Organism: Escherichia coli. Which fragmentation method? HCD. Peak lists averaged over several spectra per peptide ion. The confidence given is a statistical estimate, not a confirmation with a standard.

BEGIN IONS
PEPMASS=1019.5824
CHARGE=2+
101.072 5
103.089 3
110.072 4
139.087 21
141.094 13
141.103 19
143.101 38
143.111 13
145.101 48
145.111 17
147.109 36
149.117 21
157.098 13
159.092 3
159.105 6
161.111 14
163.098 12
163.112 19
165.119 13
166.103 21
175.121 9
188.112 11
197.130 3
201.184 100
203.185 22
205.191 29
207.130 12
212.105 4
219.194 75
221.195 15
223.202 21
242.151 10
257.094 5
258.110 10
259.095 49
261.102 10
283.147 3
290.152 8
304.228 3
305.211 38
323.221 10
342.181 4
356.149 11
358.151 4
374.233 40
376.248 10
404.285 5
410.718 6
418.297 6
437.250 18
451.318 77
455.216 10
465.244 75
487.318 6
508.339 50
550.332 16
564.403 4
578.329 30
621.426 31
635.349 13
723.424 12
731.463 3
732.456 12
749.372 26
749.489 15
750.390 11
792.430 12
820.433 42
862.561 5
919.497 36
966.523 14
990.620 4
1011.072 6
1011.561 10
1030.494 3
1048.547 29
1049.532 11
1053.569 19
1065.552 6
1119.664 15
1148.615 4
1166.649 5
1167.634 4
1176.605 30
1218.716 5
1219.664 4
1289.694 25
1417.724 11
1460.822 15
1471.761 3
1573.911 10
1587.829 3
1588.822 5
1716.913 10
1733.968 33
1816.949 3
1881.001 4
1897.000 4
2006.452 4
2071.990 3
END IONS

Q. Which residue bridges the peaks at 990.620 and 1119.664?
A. The observed gap, 129.044, agrees with the residue mass of glutamate (E), 129.043.

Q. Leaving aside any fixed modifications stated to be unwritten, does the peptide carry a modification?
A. Reportable modification: yes; an iTRAQ 8-plex tag on the N-terminus, carbamidomethylation on C1 and an iTRAQ 8-plex tag on K13.

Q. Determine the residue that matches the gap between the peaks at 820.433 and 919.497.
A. The observed gap, 99.064, agrees with the residue mass of valine (V), 99.068.

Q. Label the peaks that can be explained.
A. [(451.32, "y1"), (508.34, "y2"), (621.43, "y3"), (749.49, "y4"), (862.56, "y5"), (990.62, "y6"), (1119.66, "y7"), (1218.72, "y8"), (1460.82, "y11"), (1573.91, "y12"), (465.24, "b1"), (578.33, "b2"), (635.35, "b3"), (749.37, "b4"), (820.43, "b5"), (919.50, "b6"), (1048.55, "b7"), (1176.61, "b8"), (1289.69, "b9"), (1417.72, "b10"), (1587.83, "b12"), (731.46, "y4-H2O"), (732.46, "y4-NH3"), (487.32, "y6-NH3^2"), (1030.49, "b7-H2O"), (437.25, "a1"), (550.33, "a2"), (792.43, "a5"), (1148.62, "a8"), (1011.07, "parent-NH3^2"), (342.18, "internal GNAV"), (101.07, "immonium Q"), (305.21, "cleaved tag"), (1011.56, "parent-NH3^2 M+1"), (1049.53, "b7 M+1"), (1588.82, "b12 M+1")]

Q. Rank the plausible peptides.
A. [+304.2054]-C[+57.0215]IGNAVEQIQLGK[+304.2054] 0.99

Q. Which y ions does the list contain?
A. y1, y2, y3, y4, y5, y6, y7, y8, y11 and y12.

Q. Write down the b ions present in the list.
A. b1, b2, b3, b4, b5, b6, b7, b8, b9, b10 and b12.